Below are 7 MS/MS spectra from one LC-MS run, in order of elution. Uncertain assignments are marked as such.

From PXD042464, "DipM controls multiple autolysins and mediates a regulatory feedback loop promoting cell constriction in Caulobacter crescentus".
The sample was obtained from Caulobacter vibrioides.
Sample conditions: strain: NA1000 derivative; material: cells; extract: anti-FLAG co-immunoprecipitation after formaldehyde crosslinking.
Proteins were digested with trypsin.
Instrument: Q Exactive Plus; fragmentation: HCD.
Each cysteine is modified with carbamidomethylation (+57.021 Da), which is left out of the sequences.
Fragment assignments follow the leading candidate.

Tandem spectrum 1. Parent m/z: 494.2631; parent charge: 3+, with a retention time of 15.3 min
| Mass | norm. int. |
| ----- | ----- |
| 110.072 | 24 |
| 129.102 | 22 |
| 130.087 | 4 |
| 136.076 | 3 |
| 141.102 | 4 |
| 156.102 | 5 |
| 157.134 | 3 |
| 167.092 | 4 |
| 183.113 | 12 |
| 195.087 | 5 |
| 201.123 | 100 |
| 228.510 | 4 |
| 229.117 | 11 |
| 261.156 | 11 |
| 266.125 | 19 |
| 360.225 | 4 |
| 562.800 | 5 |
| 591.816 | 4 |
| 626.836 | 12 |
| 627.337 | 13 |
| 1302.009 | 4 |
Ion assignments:
m/z 261.156: y2
m/z 360.225: y3
m/z 562.800: y10 2+
m/z 626.836: y12 2+
m/z 229.117: b2
m/z 129.102: y1-H2O
m/z 130.087: y1-NH3
m/z 201.123: a2
m/z 167.092: internal-GH-CO
m/z 195.087: internal-GH
m/z 266.125: internal-AGH
m/z 110.072: imm. H
m/z 627.337: y12 2+ 13C
Sequence: DIAGHAGEIEKVNK, probability 0.90
PTMs: none
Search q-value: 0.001

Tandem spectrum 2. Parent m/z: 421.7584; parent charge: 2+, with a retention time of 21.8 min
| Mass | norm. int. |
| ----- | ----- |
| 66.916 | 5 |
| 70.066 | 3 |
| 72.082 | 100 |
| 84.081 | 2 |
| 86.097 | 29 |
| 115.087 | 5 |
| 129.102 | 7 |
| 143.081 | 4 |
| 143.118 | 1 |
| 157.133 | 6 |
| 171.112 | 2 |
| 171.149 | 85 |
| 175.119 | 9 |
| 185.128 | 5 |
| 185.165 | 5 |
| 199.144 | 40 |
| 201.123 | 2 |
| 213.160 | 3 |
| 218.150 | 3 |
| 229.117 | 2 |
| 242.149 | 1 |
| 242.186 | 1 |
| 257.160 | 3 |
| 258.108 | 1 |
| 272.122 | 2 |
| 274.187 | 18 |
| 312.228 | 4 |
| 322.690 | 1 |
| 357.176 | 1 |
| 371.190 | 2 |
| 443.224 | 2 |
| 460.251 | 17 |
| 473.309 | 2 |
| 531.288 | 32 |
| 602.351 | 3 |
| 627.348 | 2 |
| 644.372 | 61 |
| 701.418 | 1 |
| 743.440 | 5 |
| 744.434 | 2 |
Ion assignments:
m/z 175.119: y1
m/z 274.187: y2
m/z 460.251: y4
m/z 531.288: y5
m/z 644.372: y6
m/z 322.690: y6 2+
m/z 743.440: y7
m/z 199.144: b2
m/z 312.228: b3
m/z 257.160: y2-NH3
m/z 443.224: y4-NH3
m/z 627.348: y6-NH3
m/z 171.149: a2
m/z 157.133: internal-LA-CO
m/z 185.128: internal-LA
m/z 185.165: internal-VL-CO
m/z 201.123: internal-EV-CO
m/z 213.160: internal-VL
m/z 229.117: internal-EV
m/z 242.149: internal-LAG
m/z 258.108: internal-AGE
m/z 357.176: internal-AGEV
m/z 371.190: internal-LAGE
m/z 72.082: imm. V
m/z 86.097: imm. L/I
Sequence: VVLAGEVR, probability 0.99
PTMs: none
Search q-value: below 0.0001

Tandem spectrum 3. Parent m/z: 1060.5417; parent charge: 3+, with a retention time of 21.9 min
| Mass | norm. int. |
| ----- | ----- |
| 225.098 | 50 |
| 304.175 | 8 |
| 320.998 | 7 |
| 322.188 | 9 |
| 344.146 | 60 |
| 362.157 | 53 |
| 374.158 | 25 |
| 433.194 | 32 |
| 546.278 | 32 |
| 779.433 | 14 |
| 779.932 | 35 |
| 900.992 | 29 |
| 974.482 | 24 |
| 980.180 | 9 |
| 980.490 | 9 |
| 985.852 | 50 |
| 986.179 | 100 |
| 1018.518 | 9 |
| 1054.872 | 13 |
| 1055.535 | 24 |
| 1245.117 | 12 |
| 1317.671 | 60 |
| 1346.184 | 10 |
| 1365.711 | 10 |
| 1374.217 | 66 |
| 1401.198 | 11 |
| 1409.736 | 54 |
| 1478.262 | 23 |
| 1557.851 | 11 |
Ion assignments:
m/z 1557.851: y13
m/z 779.433: y13 2+
m/z 900.992: y15 2+
m/z 1317.671: y23 2+
m/z 1374.217: y24 2+
m/z 1409.736: y25 2+
m/z 1478.262: y26 2+
m/z 225.098: b2
m/z 362.157: b3
m/z 433.194: b4
m/z 546.278: b5
m/z 1365.711: y24-NH3 2+
m/z 344.146: b3-H2O
m/z 1054.872: parent-NH3 3+
m/z 322.188: internal-HAL
Sequence: SHHALGANSFIEDKDTGELRRPHHVDLK, probability 0.60

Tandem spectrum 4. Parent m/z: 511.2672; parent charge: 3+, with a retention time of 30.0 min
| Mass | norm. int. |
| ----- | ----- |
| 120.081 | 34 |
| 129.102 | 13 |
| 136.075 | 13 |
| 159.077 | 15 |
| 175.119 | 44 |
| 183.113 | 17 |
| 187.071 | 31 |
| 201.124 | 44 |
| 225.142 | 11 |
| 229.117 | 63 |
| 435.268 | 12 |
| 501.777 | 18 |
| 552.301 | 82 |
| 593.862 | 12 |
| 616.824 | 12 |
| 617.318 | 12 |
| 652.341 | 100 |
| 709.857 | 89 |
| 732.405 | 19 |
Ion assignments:
m/z 175.119: y1
m/z 435.268: y3
m/z 732.405: y6
m/z 501.777: y9 2+
m/z 552.301: y10 2+
m/z 616.824: y11 2+
m/z 652.341: y12 2+
m/z 709.857: y13 2+
m/z 229.117: b2
m/z 201.124: a2
m/z 159.077: internal-TG
m/z 187.071: internal-DA
m/z 120.081: imm. F
Sequence: LDAETGGRPAELFR, probability 0.99
PTMs: none
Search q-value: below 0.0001

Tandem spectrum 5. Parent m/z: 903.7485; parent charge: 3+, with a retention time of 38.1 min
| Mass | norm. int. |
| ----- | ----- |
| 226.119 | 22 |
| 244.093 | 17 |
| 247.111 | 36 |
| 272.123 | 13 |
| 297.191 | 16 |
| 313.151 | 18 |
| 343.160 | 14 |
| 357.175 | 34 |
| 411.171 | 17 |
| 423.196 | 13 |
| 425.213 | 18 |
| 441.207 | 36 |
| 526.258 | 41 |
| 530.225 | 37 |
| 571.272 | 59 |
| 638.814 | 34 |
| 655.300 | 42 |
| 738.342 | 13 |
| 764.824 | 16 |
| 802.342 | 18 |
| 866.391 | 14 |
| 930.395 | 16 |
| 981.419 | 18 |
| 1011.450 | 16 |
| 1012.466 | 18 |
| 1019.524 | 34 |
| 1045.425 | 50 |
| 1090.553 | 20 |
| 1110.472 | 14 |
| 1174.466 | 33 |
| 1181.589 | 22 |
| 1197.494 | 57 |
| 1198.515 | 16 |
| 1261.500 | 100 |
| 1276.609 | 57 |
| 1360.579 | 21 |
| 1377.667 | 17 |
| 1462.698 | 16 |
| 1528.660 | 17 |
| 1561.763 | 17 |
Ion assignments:
m/z 425.213: y3
m/z 526.258: y4
m/z 655.300: y5
m/z 802.342: y6
m/z 930.395: y7
m/z 1045.425: y8
m/z 1174.466: y9
m/z 1261.500: y10
m/z 1360.579: y11
m/z 1528.660: y13
m/z 764.824: y13 2+
m/z 272.123: b3
m/z 343.160: b4
m/z 571.272: b6
m/z 1181.589: b12
m/z 738.342: y6-CH4SO
m/z 981.419: y8-CH4SO
m/z 1110.472: y9-CH4SO
m/z 1197.494: y10-CH4SO
m/z 1012.466: y18-H2O 2+
m/z 866.391: b9-NH3
m/z 226.119: internal-GPA
m/z 244.093: internal-DQ
m/z 313.151: internal-PNT
m/z 357.175: internal-GDAL
m/z 441.207: internal-PNTQ
Sequence: VGDALDPNTQIGPAVSEDQM(ox)ETSYR, probability 0.99
PTMs: oxidation on M20
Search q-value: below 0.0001

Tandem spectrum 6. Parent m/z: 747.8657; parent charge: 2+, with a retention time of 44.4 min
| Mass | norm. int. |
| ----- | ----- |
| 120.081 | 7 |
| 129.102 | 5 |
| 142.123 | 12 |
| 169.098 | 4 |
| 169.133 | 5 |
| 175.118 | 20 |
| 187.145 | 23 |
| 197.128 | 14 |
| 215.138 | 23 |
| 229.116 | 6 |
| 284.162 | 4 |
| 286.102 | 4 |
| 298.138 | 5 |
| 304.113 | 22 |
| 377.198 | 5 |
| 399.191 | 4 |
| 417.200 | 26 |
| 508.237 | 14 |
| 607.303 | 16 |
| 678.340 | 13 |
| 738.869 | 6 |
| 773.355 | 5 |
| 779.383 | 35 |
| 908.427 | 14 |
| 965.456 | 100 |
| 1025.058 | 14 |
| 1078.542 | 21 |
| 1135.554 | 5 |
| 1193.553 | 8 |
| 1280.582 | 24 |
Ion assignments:
m/z 175.118: y1
m/z 377.198: y3
m/z 508.237: y4
m/z 607.303: y5
m/z 678.340: y6
m/z 779.383: y7
m/z 908.427: y8
m/z 965.456: y9
m/z 1078.542: y10
m/z 1193.553: y11
m/z 1280.582: y12
m/z 215.138: b2
m/z 417.200: b4
m/z 197.128: b2-H2O
m/z 284.162: b3-H2O
m/z 399.191: b4-H2O
m/z 187.145: a2
m/z 738.869: parent-H2O 2+
m/z 229.116: internal-DL
m/z 286.102: internal-TSD-H2O
m/z 304.113: internal-TSD
Sequence: LTSDLGETAVMAMR, probability 0.99
PTMs: none
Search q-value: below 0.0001

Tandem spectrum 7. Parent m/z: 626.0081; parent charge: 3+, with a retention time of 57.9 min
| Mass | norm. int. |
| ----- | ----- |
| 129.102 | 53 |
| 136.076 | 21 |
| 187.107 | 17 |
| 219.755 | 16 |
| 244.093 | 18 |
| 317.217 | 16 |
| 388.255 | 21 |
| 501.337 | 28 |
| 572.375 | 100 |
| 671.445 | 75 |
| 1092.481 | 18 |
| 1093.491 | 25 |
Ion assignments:
m/z 317.217: y3
m/z 388.255: y4
m/z 501.337: y5
m/z 572.375: y6
m/z 671.445: y7
m/z 1092.481: b10
m/z 129.102: y1-H2O
m/z 244.093: internal-AGD
m/z 136.076: imm. Y
Sequence: EDIKEAYAGDIVALAGLK, probability 0.90
PTMs: none
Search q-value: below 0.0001